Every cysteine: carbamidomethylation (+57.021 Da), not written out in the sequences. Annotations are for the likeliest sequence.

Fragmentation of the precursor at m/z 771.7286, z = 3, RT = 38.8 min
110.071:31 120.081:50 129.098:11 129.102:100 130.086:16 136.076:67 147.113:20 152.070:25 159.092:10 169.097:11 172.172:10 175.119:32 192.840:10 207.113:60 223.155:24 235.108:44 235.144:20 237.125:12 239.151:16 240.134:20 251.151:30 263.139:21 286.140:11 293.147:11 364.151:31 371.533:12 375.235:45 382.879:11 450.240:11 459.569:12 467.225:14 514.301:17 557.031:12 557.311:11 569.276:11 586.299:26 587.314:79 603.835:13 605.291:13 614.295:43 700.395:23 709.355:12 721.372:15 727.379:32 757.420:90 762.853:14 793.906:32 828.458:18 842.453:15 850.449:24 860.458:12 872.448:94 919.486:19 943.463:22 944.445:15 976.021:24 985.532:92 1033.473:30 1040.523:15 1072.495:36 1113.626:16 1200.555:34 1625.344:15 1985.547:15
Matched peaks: 110.07 (immonium H) | 136.08 (immonium Y) | 175.12 (y1) | 207.11 (a2) | 223.16 (internal LH-CO) | 235.11 (b2) | 251.15 (internal LH) | 286.14 (internal LDG) | 364.15 (b3) | 375.24 (y3) | 467.23 (internal HITD) | 557.31 (y10(2+)) | 586.30 (a5) | 587.31 (y5) | 614.30 (b5) | 700.40 (y6) | 721.37 (b12(2+)) | 727.38 (b6) | 757.42 (y7) | 793.91 (y14(2+)) | 850.45 (y15(2+)) | 872.45 (y8) | 985.53 (y9) | 1072.50 (b9) | 1113.63 (y10) | 1200.56 (b10)
Sequences that fit:
  AYELHITDEQKLDGLPDSIR (99%)
PTMs: none; Molecular formula: C101H161N27O35; Calculated mass: 2312.1648 Da; Explained intensity: 60%; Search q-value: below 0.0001; Order taken from the database: A1-Y2, L4-H5, T7-E9, P16-D17, S18-I19

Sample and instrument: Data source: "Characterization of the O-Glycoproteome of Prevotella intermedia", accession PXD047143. Taxon: Prevotella intermedia ATCC 25611 = DSM 20706. Cells lysed and fractionated; SDS-PAGE into 12 gel segments, in-gel trypsin digestion; Dionex UHPLC with Orbitrap Fusion Lumos, FAIMS, HCD/CID/ETD/EThcD. Recorded for this sample: strain: ATCC 25611. The protease here was trypsin. These spectra were measured on Orbitrap Fusion Lumos.